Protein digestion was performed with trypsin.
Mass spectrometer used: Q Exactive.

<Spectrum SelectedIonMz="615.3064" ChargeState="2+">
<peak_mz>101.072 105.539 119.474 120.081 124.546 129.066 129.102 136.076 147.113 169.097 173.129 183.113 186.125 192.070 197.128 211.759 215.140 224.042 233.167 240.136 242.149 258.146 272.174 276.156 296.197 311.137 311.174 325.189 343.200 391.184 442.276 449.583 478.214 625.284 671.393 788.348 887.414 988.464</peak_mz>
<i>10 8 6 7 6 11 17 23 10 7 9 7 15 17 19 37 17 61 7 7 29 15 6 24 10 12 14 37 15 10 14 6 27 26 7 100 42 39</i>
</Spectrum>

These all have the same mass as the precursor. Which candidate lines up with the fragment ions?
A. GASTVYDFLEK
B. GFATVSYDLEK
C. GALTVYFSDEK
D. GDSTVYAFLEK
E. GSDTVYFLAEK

It is C, GALTVYFSDEK. b and y ions that find a matching peak: 3 for A, 2 for B, 11 for C, 2 for D and 2 for E.

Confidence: 99%
Fragment matches:
y6: 788.35
y7: 887.41
y8: 988.46
b4-H2O: 325.19
b3: 242.15
y4: 478.21
y5: 625.28
y2: 276.16
immonium Y: 136.08
internal LT-H2O: 197.13
internal LT: 215.14
y1-H2O: 129.10
b4: 343.20
y2-H2O: 258.15
b2: 129.07
a2: 101.07
y1: 147.11
y3: 391.18
immonium F: 120.08